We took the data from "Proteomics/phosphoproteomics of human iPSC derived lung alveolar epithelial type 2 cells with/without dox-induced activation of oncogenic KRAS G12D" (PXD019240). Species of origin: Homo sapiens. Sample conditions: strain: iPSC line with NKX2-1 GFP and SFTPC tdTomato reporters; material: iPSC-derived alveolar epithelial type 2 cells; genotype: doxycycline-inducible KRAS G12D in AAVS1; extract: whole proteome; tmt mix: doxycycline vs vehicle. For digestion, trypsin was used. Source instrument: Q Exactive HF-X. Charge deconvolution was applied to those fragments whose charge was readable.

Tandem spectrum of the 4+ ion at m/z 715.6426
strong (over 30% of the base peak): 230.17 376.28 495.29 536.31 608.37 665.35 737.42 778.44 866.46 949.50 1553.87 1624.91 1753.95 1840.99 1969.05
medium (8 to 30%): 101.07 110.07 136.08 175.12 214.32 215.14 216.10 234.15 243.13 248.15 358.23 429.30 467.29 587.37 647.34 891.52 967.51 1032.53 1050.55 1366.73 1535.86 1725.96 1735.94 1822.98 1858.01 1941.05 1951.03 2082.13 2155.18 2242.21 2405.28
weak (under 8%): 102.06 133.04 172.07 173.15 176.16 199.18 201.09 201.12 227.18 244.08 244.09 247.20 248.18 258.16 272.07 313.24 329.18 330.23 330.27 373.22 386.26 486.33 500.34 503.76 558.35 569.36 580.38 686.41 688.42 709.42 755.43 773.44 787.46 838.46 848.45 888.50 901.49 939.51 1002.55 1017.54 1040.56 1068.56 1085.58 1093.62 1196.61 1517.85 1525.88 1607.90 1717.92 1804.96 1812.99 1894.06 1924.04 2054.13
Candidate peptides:
1. (tmt)-QHLEETTQK(tmt)AESQLLEC(cam)K(tmt) | 0.99
Molecular formula: C114[13C]12H210N29[15N]3O40S
Monoisotopic mass: 2858.5416 Da
Intensity explained: 83%
Bond coverage: 17 of 17
Protein: Nucleoprotein TPR (TPR, P12270)
Protein positions: 1111-1128
Measured neutral mass: 2858.541 Da
Residues whose order the peaks leave open: none
Ions assigned: 101.07 Q immonium, 102.06 E immonium, 110.07 H immonium, 133.04 C(cam) immonium, 199.18 LL-CO internal, 201.09 AE internal, 215.14 LE-CO internal, 216.10 SQ internal, 227.18 LL internal, 230.17 cleaved tag, 243.13 LE internal, 248.15 b2++, 329.18 SQL internal, 330.23 a1, 358.23 b1, 376.28 y1, 429.30 K(tmt)A internal, 467.29 a2, 486.33 QK(tmt) internal, 495.29 b2, 536.31 y2, 558.35 K(tmt)AE internal, 569.36 TQK(tmt)-H2O internal, 580.38 a3, 587.37 TQK(tmt) internal, 608.37 b3, 647.34 y3-H2O, 665.35 y3, 686.41 QK(tmt)AE internal, 688.42 TTQK(tmt) internal, 709.42 a4, 737.42 b4, 778.44 y4, 838.46 a5, 848.45 b5-H2O, 866.46 b5, 891.52 y5, 939.51 a6, 949.50 b6-H2O, 967.51 b6, 1002.55 y6-NH3, 1040.56 a7, 1050.55 b7-H2O, 1068.56 b7, 1196.61 b8, 1525.88 a9, 1535.86 b9-H2O, 1553.87 b9, 1607.90 b10-NH3, 1624.91 b10, 1725.96 a11, 1735.94 b11-H2O, 1753.95 b11, 1812.99 a12, 1822.98 b12-H2O, 1840.99 b12, 1941.05 a13, 1951.03 b13-H2O, 1969.05 b13, 2054.13 a14, 2082.13 b14